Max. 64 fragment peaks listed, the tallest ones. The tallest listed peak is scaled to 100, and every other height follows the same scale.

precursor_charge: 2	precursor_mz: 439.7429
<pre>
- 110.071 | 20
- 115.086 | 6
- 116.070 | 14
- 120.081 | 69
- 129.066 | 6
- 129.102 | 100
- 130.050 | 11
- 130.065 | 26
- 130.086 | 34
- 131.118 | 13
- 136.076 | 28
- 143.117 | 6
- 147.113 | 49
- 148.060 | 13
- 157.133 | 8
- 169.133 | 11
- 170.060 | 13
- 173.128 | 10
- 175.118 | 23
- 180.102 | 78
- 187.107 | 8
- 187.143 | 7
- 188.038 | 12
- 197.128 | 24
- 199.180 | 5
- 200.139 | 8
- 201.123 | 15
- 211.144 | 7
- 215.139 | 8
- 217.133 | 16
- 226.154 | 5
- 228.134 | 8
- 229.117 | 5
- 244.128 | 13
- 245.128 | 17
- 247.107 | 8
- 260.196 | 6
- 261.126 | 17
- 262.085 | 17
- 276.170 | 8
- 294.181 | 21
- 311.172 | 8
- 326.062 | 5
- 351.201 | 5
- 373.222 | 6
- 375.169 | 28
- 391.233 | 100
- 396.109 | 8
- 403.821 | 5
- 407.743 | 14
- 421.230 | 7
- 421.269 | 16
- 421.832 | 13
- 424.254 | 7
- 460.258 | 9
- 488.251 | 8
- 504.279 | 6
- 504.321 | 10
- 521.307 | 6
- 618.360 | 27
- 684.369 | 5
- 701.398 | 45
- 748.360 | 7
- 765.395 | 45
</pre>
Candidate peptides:
1. IM[Oxidation]NLPFK - near certain
Formula: C41H67N9O10S; Share of listed intensity explained: 55%; Source protein: RNA-binding protein 12B (RBM12B, Q8IXT5); Observed mass: 877.471 Da
Peak assignments:
147.11: y1
294.18: y2
391.23: y3
504.32: y4
618.36: y5
765.40: y6
261.13: b2
375.17: b3
488.25: b4
129.10: y1-H2O
130.09: y1-NH3
276.17: y2-H2O
373.22: y3-H2O
701.40: y6-CH4SO
197.13: b2-CH4SO
311.17: b3-CH4SO
424.25: b4-CH4SO
521.31: b5-CH4SO
460.26: a4
407.74: prec-CH4SO^2
120.08: immonium F

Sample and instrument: Derived from Homo sapiens. The sample: material: B cell receptor immunoglobulin (gel band); isotype: IgM. For digestion, trypsin was used. Data acquired on Orbitrap Exploris 480.